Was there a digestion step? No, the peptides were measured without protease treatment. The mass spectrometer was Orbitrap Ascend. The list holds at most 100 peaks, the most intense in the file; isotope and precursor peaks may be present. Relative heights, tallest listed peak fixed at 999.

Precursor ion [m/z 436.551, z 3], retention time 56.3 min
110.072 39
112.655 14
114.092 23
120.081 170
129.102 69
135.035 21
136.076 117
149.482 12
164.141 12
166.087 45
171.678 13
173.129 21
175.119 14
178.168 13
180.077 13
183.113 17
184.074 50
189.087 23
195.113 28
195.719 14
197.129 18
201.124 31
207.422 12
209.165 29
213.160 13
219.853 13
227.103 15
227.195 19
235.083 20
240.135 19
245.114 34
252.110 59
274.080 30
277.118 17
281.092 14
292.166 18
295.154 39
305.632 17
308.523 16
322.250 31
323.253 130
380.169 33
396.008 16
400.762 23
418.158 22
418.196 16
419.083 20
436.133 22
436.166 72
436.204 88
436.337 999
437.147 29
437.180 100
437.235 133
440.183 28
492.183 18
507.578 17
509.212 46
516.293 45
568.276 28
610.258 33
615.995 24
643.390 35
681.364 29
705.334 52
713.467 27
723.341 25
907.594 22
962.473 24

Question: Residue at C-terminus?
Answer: Phenylalanine, symbol F.

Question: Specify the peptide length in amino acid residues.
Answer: Its length is 10 residues.

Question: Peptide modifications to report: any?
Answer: None.

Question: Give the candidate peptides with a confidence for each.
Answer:
1) NHQETLKYQF 0.99

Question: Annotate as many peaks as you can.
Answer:
120.081 imm. F
136.076 imm. Y
252.110 b2
705.334 b6-H2O
509.212 b4
166.087 y1
110.072 imm. H
610.258 b5
380.169 b3
681.364 y5-NH3
440.183 y3-NH3
568.276 y4-NH3
723.341 b6
235.083 b2-NH3
492.183 b4-NH3
292.166 int KY
277.118 y2-NH3
305.632 b5++

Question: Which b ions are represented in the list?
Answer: b2, b3, b4, b5 and b6.

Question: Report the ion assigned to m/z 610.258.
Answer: The ion b5 accounts for m/z 610.258: the first 5 residues (NHQET), charge 1+.